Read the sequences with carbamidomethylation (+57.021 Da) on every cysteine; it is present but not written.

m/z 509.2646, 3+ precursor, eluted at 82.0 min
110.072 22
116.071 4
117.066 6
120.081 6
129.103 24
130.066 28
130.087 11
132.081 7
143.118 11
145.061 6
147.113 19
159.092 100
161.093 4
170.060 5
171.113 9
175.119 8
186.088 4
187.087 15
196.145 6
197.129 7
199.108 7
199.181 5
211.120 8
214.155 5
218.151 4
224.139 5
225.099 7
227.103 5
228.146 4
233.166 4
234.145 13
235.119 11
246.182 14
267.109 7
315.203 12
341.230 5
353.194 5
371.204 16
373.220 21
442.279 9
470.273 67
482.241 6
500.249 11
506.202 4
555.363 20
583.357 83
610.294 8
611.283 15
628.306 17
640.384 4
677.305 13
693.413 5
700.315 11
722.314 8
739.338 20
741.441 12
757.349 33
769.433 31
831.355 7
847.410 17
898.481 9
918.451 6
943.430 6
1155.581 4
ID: ARIELWEQEHSK
Assignment confidence: firm
Other candidates: none in contention
Elemental formula: C67H104N20O21 | Cleavages seen: 10 of 11 | From protein: Protein regulator of cytokinesis 1 (PRC1, O43663) | Position in protein: 408-419 | Organism: Homo sapiens | Observed mass: 1524.772 Da | Residues the ladder does not order: A1-R2
Marked peaks:
159.092  imm W
583.357  b5
470.273  b4
757.349  y6
769.433  b6
129.103  y1-H2O
110.072  imm H
555.363  a5
739.338  y6-H2O
147.113  y1
628.306  y5
371.204  y3
611.283  y5-NH3
234.145  y2
741.441  a6
500.249  y4
130.087  y1-NH3
898.481  b7
442.279  a4
610.294  y5-H2O
211.120  b2-NH3
225.099  int(HS)
267.109  int(EH)
943.430  y7
482.241  y4-H2O
353.194  y3-H2O
341.230  b3
228.146  b2
1155.581  b9

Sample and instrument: Sample species: Homo sapiens. Recorded for this sample: strain: HEK293T; material: cells; method: Q Exactive, data-dependent MS/MS. Digestion was done with trypsin. Fragmentation = HCD.